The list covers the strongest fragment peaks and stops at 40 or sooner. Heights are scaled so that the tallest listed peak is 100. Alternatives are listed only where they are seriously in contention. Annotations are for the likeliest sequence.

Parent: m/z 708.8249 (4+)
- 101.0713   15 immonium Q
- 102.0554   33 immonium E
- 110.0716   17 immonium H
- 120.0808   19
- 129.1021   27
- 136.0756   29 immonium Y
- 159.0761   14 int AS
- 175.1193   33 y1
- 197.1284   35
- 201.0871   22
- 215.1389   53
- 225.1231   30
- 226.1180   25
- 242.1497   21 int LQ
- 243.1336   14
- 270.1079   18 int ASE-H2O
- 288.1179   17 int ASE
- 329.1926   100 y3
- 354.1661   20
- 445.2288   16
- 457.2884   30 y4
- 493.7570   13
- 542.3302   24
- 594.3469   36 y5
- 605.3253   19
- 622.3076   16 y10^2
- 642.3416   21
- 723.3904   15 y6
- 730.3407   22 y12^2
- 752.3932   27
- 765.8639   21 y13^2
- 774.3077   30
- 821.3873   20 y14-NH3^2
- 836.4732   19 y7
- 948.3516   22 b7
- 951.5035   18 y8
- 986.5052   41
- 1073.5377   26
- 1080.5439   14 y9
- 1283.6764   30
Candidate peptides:
1. [+43.0058]-QLDQC[+57.0215]EMILQASEYEDLEHKPGR (90%)
PTMs: carbamylation on the N-terminus and carbamidomethylation on C5
Elemental formula: C118H186N34O43S2
Precursor error: -5.3 ppm
Share of listed intensity explained: 52%
Cleavages seen: 12 of 22
Species: Homo sapiens
Stretches of unproven order: Q1-M7, I8-Q10, S12-E13, P21-G22
Likely interfering peptide: EIEASAEVSPTTM[+15.9949]TSPISPHFTVTER [z=4] - 243.1336 is b2 | 605.3253 is y5 | 752.3932 is y6 | 986.5052 is y8 | 1073.5377 is y9 | 1283.6764 is y11

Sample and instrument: The sample under study is from Homo sapiens. Sample conditions: material: ejaculated spermatozoa. Digestion: trypsin. Fragmentation used: HCD.